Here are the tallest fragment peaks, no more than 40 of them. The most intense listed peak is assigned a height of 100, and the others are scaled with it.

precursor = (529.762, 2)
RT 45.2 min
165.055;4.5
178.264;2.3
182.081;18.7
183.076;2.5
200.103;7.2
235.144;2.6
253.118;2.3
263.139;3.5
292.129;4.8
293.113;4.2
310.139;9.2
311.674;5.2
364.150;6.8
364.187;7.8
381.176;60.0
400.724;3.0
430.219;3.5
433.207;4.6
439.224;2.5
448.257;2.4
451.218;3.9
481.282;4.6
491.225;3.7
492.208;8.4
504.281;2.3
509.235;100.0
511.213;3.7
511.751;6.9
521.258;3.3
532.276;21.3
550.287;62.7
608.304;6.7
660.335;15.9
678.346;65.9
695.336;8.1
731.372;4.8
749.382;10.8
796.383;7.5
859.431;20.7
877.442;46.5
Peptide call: VYTSVQAQY
Assignment confidence: 0.99
Modifications: none; Calculated mass: 1057.5080 Da; Intensity explained: 91%; Backbone bonds with an ion: 7 of 8; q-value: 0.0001; Species: Homo sapiens; Observed mass: 1057.509 Da; Residues whose order the peaks leave open: V1-Y2
Labelled peaks:
ion	m/z
y1	182.081
internal-QA	200.103
a2	235.144
b2	263.139
y2-H2O	292.129
y2-NH3	293.113
y2	310.139
y3-NH3	364.150
b3	364.187
y3	381.176
b4-H2O	433.207
b4	451.218
y4-H2O	491.225
y4-NH3	492.208
y4	509.235
b5-H2O	532.276
b5	550.287
y5	608.304
b6-H2O	660.335
b6	678.346
y6	695.336
b7-H2O	731.372
b7	749.382
y7	796.383
b8-H2O	859.431
b8	877.442

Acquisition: The analysed material came from Homo sapiens. The sample: material: brain tumor tissue; clinical group: medulloblastoma; extract: HLA class I immunoprecipitation (W6/32). Keep in mind that nobody digested this sample with a protease before measuring it. Instrument used: Orbitrap Fusion Lumos. Fragmentation used: CID.